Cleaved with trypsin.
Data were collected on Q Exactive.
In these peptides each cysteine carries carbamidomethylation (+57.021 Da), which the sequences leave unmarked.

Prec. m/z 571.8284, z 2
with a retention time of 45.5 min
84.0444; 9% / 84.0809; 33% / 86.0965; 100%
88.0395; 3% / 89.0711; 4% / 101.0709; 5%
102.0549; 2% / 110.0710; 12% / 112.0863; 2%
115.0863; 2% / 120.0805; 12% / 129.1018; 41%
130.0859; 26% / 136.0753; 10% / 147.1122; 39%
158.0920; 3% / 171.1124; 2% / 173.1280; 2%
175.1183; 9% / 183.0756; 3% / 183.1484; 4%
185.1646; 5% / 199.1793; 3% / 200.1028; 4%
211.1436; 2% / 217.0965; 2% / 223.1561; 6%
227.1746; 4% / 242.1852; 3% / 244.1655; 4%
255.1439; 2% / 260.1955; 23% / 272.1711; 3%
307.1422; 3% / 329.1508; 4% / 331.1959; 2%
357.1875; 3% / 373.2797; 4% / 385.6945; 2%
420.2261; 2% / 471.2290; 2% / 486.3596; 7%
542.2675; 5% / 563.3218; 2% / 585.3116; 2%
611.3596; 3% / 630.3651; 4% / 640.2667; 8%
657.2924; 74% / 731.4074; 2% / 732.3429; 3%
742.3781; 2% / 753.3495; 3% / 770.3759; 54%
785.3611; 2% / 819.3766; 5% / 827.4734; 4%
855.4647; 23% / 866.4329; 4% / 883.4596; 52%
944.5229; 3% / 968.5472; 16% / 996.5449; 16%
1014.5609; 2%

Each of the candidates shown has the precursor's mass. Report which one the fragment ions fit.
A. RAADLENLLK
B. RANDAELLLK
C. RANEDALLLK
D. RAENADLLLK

D = RAENADLLLK. Counting the matched b and y ions gives 7 for A, 10 for B, 11 for C and 13 for D.

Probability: 0.99
Ion assignments:
| m/z | ion |
|---|---|
| 84.04 | imm. E-H2O |
| 84.08 | imm. K-NH3 |
| 86.10 | imm. L/I |
| 88.04 | imm. D |
| 102.05 | imm. E |
| 112.09 | imm. R-NH3 |
| 129.10 | y1-H2O |
| 130.09 | y1-NH3 |
| 147.11 | y1 |
| 199.18 | int LL-CO |
| 227.17 | int LL |
| 242.19 | y2-H2O |
| 260.20 | y2 |
| 329.15 | b6²⁺ |
| 357.19 | b3 |
| 373.28 | y3 |
| 385.69 | b7²⁺ |
| 471.23 | b4 |
| 486.36 | y4 |
| 542.27 | b5 |
| 640.27 | b6-NH3 |
| 657.29 | b6 |
| 742.38 | a7 |
| 753.35 | b7-NH3 |
| 770.38 | b7 |
| 855.46 | a8 |
| 866.43 | b8-NH3 |
| 883.46 | b8 |
| 968.55 | a9 |
| 996.54 | b9 |